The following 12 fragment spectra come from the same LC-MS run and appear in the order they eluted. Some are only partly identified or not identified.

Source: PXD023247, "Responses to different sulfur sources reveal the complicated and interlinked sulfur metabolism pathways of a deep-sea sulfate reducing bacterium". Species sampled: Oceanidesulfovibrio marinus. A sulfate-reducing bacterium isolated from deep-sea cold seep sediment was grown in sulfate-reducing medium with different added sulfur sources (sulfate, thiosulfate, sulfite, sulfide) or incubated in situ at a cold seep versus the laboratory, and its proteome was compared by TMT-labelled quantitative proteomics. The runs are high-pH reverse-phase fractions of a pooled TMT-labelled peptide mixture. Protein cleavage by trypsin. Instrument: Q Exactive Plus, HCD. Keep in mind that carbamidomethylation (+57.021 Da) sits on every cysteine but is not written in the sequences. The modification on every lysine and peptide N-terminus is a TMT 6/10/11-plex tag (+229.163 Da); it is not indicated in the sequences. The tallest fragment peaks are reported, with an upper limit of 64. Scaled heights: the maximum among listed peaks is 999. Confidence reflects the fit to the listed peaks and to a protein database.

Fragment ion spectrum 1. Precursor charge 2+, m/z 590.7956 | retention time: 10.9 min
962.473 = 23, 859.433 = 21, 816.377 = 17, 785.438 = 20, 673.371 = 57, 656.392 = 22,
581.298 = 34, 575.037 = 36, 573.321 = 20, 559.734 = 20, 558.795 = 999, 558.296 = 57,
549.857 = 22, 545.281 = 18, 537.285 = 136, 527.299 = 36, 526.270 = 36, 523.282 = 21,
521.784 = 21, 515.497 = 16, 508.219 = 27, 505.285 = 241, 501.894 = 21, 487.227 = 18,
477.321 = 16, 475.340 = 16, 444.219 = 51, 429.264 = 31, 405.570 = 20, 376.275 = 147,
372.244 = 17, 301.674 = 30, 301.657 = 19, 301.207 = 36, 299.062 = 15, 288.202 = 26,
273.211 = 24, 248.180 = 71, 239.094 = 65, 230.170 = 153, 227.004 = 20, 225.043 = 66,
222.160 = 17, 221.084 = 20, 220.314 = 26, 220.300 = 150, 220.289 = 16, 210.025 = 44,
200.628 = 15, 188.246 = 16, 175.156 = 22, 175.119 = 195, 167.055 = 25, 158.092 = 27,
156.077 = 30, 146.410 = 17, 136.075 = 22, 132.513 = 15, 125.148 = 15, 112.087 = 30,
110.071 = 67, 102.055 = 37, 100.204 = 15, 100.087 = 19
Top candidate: AASVDEGM[Oxidation]R
Conf.: high, 90%
Taxon: Oceanidesulfovibrio marinus
Peak labels: p-CH4SO++ (558.795); y1 (175.119); whole tag (230.170); b5 (673.371); y4-CH4SO (444.219); immonium E (102.055); b1 (301.207); immonium R-NH3 (112.087); y4 (508.219); y1-NH3 (158.092); a1 (273.211); b7 (859.433); b2 (372.244)

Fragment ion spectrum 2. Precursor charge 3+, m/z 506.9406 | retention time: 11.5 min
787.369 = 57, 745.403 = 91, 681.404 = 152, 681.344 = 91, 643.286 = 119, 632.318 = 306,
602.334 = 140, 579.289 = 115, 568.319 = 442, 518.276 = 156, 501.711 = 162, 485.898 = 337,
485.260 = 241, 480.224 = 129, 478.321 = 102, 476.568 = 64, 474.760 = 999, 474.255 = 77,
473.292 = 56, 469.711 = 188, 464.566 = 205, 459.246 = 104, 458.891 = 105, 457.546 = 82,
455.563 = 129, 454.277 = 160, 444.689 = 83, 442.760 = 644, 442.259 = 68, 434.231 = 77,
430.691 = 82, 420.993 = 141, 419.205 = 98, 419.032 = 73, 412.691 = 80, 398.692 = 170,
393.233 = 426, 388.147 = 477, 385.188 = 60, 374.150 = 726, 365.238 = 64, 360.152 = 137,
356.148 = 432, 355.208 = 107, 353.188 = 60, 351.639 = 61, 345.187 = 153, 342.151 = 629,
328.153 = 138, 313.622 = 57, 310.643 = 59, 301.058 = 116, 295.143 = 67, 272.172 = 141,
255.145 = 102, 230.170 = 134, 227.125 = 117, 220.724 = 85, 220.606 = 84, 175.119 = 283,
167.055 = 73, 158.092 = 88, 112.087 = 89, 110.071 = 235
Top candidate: TAAEIDRETQR
Conf.: high, 90%
Peak labels: y1 (175.119); b7-NH3++ (485.260); y5++ (345.187); b4 (602.334); whole tag (230.170); y7++ (459.246); immonium R-NH3 (112.087); y1-NH3 (158.092); y6-NH3 (787.369); b3 (473.292)

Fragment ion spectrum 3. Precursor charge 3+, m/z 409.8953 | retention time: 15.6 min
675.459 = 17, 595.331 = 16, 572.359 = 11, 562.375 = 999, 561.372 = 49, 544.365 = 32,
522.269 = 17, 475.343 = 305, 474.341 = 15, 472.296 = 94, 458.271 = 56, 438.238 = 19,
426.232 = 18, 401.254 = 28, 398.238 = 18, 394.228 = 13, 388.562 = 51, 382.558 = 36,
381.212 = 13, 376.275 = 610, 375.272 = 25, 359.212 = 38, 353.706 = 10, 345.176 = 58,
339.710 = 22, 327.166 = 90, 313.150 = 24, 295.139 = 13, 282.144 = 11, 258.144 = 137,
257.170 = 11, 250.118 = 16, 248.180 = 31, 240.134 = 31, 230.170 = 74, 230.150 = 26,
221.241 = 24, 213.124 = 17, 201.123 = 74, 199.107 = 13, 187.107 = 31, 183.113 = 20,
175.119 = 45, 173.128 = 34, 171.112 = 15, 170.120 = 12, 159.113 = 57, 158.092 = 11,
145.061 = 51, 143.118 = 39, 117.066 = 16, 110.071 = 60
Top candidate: EIPHSM[Oxidation]LR
Conf.: high, 90%
Taxon: Oceanidesulfovibrio marinus
Peak labels: b2 (472.296); whole tag (230.170); immonium H (110.071); y4-CH4SO (458.271); p-CH4SO+++ (388.562); y1 (175.119); b1 (359.212); y7-H2O++ (426.232); y4 (522.269); y5-CH4SO (595.331); y1-NH3 (158.092); b4++ (353.706)

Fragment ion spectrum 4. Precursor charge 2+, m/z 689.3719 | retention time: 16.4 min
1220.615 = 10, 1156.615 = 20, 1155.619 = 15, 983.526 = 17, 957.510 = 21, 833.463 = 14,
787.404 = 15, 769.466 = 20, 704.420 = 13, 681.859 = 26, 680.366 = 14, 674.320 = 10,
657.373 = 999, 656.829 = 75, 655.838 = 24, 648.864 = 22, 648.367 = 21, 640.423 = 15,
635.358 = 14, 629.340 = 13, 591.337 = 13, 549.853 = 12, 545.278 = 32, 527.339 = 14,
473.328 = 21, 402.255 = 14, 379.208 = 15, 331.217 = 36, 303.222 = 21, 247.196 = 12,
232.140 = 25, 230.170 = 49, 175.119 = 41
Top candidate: TM[Oxidation]IIEQNQR
Conf.: high, 90%
Taxon: Oceanidesulfovibrio marinus
Peak labels: p-CH4SO++ (657.373); whole tag (230.170); y1 (175.119); b1 (331.217); y4 (545.278); a1 (303.222); b5-CH4SO (769.466); y8-CH4SO (983.526); b4-CH4SO (640.423); y6 (787.404); b3-CH4SO (527.339); p-H2O++ (680.366); b5 (833.463); b3 (591.337); b4 (704.420); y5 (674.320)

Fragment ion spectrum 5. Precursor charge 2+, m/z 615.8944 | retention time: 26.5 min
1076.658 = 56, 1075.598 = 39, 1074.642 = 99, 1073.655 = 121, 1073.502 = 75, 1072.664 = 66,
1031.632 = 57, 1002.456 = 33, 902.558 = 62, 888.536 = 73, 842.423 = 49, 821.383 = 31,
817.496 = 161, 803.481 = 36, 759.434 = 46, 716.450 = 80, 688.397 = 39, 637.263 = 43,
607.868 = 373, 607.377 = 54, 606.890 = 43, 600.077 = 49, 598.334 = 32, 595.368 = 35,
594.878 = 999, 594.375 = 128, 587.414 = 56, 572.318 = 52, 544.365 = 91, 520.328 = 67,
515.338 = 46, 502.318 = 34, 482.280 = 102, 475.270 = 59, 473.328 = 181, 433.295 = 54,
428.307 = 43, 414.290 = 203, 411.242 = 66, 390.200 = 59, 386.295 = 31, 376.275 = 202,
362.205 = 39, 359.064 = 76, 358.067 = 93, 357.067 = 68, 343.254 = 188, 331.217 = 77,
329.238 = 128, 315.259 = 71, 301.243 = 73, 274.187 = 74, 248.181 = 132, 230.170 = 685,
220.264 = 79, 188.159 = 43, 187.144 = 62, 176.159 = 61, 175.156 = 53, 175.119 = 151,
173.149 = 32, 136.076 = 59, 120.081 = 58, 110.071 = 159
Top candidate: VVSPSVGK
Conf.: moderate, 80%
Alternative assignments: VVSPVSGK (very low, 10%)
The order of two neighbouring residues is in doubt.
Peak labels (first sequence): whole tag (230.170); y1 (376.275); b4-H2O (594.375); b1 (329.238); y5 (716.450); a1 (301.243); y2 (433.295); p-NH3++ (607.377); b3 (515.338); b2 (428.307); p-H2O++ (606.890); y6 (803.481)

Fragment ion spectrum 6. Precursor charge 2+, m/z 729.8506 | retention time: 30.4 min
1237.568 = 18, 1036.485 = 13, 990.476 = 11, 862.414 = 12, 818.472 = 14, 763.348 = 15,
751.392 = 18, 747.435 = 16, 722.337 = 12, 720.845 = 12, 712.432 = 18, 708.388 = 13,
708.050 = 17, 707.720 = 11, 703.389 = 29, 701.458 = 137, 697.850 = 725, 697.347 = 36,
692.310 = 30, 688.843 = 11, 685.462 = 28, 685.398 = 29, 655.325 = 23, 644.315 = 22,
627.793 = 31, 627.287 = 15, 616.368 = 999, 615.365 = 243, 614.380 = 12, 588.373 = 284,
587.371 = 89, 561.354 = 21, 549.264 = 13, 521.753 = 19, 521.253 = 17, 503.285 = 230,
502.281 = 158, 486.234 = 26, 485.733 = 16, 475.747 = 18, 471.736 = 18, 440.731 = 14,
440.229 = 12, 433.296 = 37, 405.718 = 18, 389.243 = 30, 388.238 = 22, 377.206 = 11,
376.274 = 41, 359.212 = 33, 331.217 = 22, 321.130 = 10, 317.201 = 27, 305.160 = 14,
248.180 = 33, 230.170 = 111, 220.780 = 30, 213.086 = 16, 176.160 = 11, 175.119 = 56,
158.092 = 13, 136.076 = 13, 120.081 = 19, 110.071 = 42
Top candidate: EMSDAVQM[Oxidation]FR
Conf.: high, 90%
Taxon: Oceanidesulfovibrio marinus
Peak labels: p-CH4SO++ (697.850); whole tag (230.170); y1 (175.119); b1 (359.212); b4 (692.310); y6-CH4SO (703.389); a1 (331.217); immonium F (120.081); b5 (763.348); y2-NH3 (305.160); y1-NH3 (158.092); y9-CH4SO (1036.485); b6 (862.414); p-H2O++ (720.845); b7 (990.476)

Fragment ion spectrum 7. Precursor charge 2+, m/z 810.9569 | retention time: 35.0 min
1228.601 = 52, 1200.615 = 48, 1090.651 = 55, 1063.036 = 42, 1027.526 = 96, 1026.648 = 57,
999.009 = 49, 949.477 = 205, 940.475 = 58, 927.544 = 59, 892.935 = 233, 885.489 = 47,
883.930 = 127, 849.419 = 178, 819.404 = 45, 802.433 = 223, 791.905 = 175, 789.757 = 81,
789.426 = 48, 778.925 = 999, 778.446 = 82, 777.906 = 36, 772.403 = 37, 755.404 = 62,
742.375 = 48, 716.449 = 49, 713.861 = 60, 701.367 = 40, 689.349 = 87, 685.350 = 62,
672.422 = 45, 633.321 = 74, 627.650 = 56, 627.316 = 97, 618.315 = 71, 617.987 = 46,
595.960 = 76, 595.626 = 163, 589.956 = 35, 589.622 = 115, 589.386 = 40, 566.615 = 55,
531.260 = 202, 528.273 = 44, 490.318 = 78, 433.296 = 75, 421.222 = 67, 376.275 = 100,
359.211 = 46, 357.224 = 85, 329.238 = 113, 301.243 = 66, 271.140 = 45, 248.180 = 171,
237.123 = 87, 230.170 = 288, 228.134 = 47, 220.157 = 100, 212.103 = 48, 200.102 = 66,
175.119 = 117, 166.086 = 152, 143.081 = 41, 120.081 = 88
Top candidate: EGDGIAIM[Oxidation]VGGK
Conf.: high, 90%
Taxon: Oceanidesulfovibrio marinus
Peak labels: whole tag (230.170); p-NH3++ (802.433); b3 (531.260); y1 (376.275); y3 (490.318); y2 (433.296); y9-CH4SO (1026.648); y9 (1090.651); b7 (885.489); b1 (359.211); y5-CH4SO (672.422); b5 (701.367); y4 (589.386); b6 (772.403)
Probable second peptide in the scan: VCEALPSVDM[Oxidation]VR, 2+, precursor 810.92. Ions: y1 (175.119); y3 (421.222); b3 (618.315); b4 (689.349); y7 (819.404); b9 (1200.615)

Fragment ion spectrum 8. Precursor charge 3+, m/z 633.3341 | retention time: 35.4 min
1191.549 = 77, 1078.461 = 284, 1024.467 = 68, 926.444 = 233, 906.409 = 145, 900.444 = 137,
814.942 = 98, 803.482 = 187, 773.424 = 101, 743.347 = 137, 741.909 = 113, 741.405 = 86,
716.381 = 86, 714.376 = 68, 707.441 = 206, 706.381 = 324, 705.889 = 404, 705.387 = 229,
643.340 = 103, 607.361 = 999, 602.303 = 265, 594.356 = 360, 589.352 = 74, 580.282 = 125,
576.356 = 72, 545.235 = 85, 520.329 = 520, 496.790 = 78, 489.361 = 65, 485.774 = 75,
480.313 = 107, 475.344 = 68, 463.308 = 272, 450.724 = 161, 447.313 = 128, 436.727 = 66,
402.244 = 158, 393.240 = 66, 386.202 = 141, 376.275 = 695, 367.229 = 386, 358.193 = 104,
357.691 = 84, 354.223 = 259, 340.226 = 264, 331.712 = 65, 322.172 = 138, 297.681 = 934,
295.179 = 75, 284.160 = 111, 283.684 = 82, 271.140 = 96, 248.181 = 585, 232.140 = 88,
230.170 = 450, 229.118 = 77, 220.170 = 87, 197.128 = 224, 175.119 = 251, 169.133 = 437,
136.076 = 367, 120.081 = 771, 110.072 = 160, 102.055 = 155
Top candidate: HINILGDYYNYQR
Conf.: very high, 99%
Taxon: Oceanidesulfovibrio marinus
Peak labels: b3++ (297.681); whole tag (230.170); b1 (367.229); immonium Y (136.076); b3 (594.356); y8 (1078.461); b4++ (354.223); y1 (175.119); b4 (707.441); immonium H (110.072); y6 (906.409); y5 (743.347); y4 (580.282); b2 (480.313); b7++ (496.790); y9 (1191.549)

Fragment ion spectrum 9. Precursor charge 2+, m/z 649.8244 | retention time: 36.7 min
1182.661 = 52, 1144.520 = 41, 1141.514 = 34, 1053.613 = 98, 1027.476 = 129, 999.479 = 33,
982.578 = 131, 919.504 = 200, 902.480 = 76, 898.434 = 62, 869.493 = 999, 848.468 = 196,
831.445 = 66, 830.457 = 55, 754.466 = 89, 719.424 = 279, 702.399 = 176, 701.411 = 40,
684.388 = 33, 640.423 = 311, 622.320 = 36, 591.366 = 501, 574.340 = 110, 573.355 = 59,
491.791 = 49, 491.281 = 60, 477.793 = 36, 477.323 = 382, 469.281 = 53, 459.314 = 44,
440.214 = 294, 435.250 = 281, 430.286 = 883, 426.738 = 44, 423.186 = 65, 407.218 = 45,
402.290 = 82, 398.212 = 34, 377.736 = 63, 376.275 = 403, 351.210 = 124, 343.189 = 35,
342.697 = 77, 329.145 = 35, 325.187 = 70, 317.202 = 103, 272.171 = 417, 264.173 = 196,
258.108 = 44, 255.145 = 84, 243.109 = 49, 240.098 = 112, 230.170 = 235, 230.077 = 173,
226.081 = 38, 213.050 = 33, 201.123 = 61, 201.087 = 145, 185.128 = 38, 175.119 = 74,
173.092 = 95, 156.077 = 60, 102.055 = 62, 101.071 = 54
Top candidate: GMGFFEEPR
Conf.: high, 90%
Taxon: Oceanidesulfovibrio marinus
Peak labels: y2 (272.171); whole tag (230.170); b7 (1027.476); y2-NH3 (255.145); y1 (175.119); immonium E (102.055); b6 (898.434); b4 (622.320); a7 (999.479)

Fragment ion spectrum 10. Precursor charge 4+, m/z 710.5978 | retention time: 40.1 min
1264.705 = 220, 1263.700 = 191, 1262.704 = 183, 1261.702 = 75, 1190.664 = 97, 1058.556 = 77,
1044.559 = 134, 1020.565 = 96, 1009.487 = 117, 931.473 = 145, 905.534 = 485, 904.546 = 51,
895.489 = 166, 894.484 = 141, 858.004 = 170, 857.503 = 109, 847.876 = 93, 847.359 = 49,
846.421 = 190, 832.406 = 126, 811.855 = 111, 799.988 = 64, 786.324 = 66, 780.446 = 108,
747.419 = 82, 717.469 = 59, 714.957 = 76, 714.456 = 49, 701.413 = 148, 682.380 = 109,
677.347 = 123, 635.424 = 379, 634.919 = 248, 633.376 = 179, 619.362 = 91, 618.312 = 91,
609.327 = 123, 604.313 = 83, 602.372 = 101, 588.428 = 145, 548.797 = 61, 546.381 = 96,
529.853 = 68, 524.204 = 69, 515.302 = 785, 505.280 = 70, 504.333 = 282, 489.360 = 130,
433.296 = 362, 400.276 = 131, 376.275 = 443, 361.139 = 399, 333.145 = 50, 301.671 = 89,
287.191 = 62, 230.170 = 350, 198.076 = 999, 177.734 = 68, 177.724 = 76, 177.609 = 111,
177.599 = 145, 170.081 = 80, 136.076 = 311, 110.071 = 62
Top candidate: DDM[Oxidation]WAYHTELDALSQAGADQK
Conf.: high, 90%
Peak labels: y1 (376.275); whole tag (230.170); immonium Y (136.076); y2 (504.333); y20+++ (832.406); y10++ (609.327); b11++ (811.855); y3 (619.362); y3-NH3++ (301.671); y5 (747.419); immonium H (110.071); b12++ (847.359)
Probable second peptide in the scan: GIDGMEVLK, 2+, precursor 710.42. Ions: b2 (400.276); y2 (489.360); b3 (515.302); y3 (588.428); y4 (717.469); y6 (905.534); b7 (931.473); b8 (1044.559)

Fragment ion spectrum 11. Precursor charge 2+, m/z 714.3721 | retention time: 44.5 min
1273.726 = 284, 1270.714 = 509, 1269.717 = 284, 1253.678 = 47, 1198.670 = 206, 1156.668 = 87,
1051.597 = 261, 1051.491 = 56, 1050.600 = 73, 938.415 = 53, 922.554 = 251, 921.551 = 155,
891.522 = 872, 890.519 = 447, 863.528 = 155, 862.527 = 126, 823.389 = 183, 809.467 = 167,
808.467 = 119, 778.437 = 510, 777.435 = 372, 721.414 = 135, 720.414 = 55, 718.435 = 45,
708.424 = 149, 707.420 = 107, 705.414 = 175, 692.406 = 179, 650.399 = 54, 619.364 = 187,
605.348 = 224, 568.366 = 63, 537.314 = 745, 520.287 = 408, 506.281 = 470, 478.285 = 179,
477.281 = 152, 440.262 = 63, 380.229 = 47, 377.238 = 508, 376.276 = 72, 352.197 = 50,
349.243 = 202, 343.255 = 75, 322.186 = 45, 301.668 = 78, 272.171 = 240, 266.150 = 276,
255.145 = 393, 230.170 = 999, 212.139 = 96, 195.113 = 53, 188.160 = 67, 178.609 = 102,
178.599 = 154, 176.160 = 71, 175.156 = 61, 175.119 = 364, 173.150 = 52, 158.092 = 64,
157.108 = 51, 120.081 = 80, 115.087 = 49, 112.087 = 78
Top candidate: FLDICGGNFR
Conf.: high, 90%
Taxon: Oceanidesulfovibrio marinus
Peak labels: whole tag (230.170); b1 (377.238); y1 (175.119); b3 (605.348); a1 (349.243); y7 (823.389); immonium F (120.081); immonium R-NH3 (112.087); y1-NH3 (158.092); y9 (1051.491); y8 (938.415); y1-H2O (157.108); b4 (718.435); y2 (322.186)

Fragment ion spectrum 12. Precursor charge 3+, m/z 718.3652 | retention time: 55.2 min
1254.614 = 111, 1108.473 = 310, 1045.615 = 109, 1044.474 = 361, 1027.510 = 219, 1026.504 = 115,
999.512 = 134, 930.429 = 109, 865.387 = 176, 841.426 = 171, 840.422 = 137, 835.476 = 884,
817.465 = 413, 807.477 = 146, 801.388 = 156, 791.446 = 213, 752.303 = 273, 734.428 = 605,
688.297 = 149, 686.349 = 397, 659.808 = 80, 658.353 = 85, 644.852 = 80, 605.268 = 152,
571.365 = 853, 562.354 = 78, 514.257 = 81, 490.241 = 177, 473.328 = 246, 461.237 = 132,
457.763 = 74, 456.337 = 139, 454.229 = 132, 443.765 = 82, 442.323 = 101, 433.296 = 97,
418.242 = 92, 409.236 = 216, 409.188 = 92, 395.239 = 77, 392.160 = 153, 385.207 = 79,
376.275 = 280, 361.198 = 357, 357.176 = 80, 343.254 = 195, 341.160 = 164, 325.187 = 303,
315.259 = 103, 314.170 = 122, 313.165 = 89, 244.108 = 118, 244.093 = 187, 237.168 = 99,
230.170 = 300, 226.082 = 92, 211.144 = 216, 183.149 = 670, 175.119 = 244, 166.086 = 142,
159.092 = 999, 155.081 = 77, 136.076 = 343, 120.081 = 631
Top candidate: ILDYTPINEIM[Oxidation]DEWR
Conf.: very high, 99%
Taxon: Oceanidesulfovibrio marinus
Peak labels: immonium W (159.092); b5 (835.476); b3 (571.365); PI-CO internal (183.149); b4 (734.428); b5-H2O (817.465); y8-CH4SO (1044.474); y2 (361.198); immonium Y (136.076); y8 (1108.473); PIN internal (325.187); whole tag (230.170); y5 (752.303); y1 (175.119); PI internal (211.144); b1 (343.254); NE internal (244.093); y3 (490.241); y6 (865.387); y6-CH4SO (801.388); y4 (605.268); a5 (807.477); b2 (456.337); PINE internal (454.229); y10-CH4SO (1254.614); y7-CH4SO (930.429); b7 (1045.615); a1 (315.259); NE-H2O internal (226.082); y10++ (659.808); INE internal (357.176)